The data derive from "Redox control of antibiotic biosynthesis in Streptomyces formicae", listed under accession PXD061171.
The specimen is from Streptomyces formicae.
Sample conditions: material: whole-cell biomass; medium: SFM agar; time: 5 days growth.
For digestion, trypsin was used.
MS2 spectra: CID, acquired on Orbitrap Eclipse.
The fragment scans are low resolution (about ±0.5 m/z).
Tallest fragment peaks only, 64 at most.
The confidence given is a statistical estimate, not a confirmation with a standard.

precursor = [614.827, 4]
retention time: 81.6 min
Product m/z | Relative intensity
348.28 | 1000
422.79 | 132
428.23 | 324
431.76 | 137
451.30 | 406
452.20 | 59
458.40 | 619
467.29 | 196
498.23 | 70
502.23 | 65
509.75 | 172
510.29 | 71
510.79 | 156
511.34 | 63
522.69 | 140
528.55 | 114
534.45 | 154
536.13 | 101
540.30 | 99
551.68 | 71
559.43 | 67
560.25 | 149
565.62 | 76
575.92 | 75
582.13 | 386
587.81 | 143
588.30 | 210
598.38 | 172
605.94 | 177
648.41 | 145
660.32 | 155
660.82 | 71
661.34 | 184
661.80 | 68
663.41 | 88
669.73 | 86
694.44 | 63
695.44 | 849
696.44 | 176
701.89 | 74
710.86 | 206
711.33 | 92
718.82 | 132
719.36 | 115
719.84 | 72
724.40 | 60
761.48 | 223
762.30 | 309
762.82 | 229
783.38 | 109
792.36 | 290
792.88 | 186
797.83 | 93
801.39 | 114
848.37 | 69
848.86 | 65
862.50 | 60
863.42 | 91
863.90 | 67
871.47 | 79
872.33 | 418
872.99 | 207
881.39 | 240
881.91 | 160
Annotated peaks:
mz,ion
451.30,y1
598.38,y2
695.44,y3
348.28,y3²⁺
428.23,y4²⁺
661.34,y8²⁺
718.82,y9²⁺
762.30,y10²⁺
797.83,y11²⁺
848.37,y12²⁺
648.41,b3
761.48,b4
862.50,b5
801.39,b12²⁺
881.39,b13²⁺
559.43,b8-H2O²⁺
872.33,b13-H2O²⁺
452.20,y1 M+1
696.44,y3 M+1
What it could be:
1) [TMTpro]-TELLTASDTTTYC[Carbamidomethyl]PFK[TMTpro] (99%)
PTMs: a TMTpro tag on the N-terminus, carbamidomethylation on C13 and a TMTpro tag on K16; Molecular formula: C97[13C]14H176N20[15N]4O35S; Explained intensity: 45%; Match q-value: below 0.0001; Protein: DUF427 domain-containing protein (KY5_5648c, A0A291QGM4); Protein positions: 52-67; Protein's organism: Streptomyces formicae; Observed mass: 2455.279 Da